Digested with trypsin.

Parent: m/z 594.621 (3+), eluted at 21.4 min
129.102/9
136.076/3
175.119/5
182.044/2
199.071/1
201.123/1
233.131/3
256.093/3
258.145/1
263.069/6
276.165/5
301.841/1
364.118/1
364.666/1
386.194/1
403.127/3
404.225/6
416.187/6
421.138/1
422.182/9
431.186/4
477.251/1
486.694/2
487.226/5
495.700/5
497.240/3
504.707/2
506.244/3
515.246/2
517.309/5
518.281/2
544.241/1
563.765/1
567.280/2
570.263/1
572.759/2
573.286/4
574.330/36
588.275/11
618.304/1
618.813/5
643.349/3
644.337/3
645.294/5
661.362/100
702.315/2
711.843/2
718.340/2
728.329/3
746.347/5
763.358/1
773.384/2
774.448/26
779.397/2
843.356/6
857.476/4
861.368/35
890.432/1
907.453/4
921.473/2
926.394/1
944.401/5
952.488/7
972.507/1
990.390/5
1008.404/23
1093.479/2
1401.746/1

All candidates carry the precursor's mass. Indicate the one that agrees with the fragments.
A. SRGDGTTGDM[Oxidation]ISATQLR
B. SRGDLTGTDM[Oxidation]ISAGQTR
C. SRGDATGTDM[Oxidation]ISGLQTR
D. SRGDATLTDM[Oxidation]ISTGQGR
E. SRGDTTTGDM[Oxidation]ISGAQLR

The answer is SRGDATGTDM[Oxidation]ISGLQTR, option C. How many b and y ions does each candidate match? 3 for A, 4 for B, 17 for C, 5 for D and 2 for E.

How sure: 99%
Ion assignments:
y1 +R: 175.119
y2 +T: 276.165
y3 +Q: 404.225
y4 +L: 517.309
y5 +G: 574.330
y6 +S: 661.362
y7 +I: 774.448
y8 +M[Oxidation]: 921.473
b4: 416.187
b5 +A: 487.226
b6 +T: 588.275
b7 +G: 645.294
b8 +T: 746.347
b9 +D: 861.368
b9++: 431.186
b10 +M[Oxidation]: 1008.404
b10++: 504.707
y6-H2O: 643.349
y6-NH3: 644.337
y9-CH4SO: 972.507
b6-H2O: 570.263
b8-H2O: 728.329
b8-H2O++: 364.666
b9-H2O: 843.356
b9-H2O++: 422.182
b10-CH4SO: 944.401
b10-H2O: 990.390
b10-H2O++: 495.700
precursor-CH4SO+++: 573.286
internal IS: 201.123
internal ISG: 258.145
internal DM[Oxidation]: 263.069
internal TDM[Oxidation]: 364.118
internal GTDM[Oxidation]: 421.138